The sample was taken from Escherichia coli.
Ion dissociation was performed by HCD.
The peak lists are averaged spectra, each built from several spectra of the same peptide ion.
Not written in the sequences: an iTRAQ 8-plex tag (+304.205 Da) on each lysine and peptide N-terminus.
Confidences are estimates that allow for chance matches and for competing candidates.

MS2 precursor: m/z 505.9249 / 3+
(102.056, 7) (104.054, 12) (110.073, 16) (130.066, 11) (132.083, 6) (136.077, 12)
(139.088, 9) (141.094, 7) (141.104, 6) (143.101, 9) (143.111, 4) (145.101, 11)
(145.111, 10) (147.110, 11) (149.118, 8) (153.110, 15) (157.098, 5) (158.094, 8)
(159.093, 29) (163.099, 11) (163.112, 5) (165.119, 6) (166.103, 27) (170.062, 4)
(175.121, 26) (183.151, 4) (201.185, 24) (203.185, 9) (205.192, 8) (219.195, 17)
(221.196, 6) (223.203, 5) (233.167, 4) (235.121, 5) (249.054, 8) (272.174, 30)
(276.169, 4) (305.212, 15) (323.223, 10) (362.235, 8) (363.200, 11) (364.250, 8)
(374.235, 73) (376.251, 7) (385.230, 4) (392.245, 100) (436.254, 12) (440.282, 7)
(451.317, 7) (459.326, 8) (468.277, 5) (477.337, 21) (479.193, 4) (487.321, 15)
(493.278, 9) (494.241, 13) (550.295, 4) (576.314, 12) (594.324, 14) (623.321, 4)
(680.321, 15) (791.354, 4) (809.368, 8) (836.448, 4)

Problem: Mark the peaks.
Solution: 102.06 -> Imm-E, 104.05 -> Imm-M, 158.09 -> y1-NH3, 159.09 -> Imm-W, 175.12 -> y1, 276.17 -> y2, 305.21 -> cleaved tag, 363.20 -> y3, 436.25 -> b1, 493.28 -> b2, 494.24 -> y4, 576.31 -> b3-H2O, 594.32 -> b3, 680.32 -> y5, 791.35 -> y6-H2O, 809.37 -> y6, 836.45 -> b5

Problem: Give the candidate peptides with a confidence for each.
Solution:
1. MGTIEWMSTR (prob. 99%)

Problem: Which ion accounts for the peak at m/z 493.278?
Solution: At m/z 493.278: b2, corresponding to the first 2 residues (MG), charge 1+.

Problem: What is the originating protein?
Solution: Pyruvate dehydrogenase [ubiquinone] (poxB, P07003), residues 39 to 48.

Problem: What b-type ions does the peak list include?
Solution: b1, b2, b3 and b5.